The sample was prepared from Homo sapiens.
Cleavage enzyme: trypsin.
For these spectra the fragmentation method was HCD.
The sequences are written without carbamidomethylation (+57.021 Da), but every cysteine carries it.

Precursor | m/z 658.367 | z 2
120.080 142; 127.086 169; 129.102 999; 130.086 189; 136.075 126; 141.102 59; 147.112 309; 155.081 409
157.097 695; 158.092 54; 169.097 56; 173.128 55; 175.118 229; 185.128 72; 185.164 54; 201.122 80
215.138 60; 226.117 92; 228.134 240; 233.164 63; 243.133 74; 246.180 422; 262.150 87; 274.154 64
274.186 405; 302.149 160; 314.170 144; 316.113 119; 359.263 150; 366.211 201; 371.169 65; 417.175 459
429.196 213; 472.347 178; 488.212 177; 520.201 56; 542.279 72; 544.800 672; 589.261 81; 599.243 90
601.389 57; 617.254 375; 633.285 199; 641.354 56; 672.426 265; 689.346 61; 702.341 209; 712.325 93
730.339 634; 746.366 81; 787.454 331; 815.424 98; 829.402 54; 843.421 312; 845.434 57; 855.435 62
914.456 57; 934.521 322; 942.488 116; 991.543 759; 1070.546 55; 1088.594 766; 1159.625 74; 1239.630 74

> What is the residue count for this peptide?
Residue count: 12.

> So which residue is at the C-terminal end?
K, lysine.

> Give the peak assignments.
m/z 147.112: y1+
m/z 246.180: y2+
m/z 359.263: y3+
m/z 472.347: y4+
m/z 601.389: y5+
m/z 672.426: y6+
m/z 787.454: y7+
m/z 934.521: y8+
m/z 991.543: y9+
m/z 1088.594: y10+
m/z 544.800: y10++
m/z 1159.625: y11+
m/z 157.097: b1+
m/z 228.134: b2+
m/z 1070.546: b10+
m/z 130.086: y1-NH3+
m/z 129.102: a1+
m/z 127.086: PG-CO internal
m/z 141.102: AP-CO internal
m/z 155.081: PG internal
m/z 169.097: AP internal
m/z 215.138: EL-CO internal
m/z 226.117: APG internal
m/z 243.133: EL internal
m/z 302.149: PGF internal
m/z 314.170: AEL internal
m/z 316.113: DAE internal
m/z 417.175: PGFD internal
m/z 429.196: DAEL internal
m/z 488.212: PGFDA internal
m/z 617.254: PGFDAE internal
m/z 120.080: imm F

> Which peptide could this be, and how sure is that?
[+43.0058]-LAPGFDAELIVK, high, 99%

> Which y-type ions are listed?
y1, y2, y3, y4, y5, y6, y7, y8, y9, y10 and y11.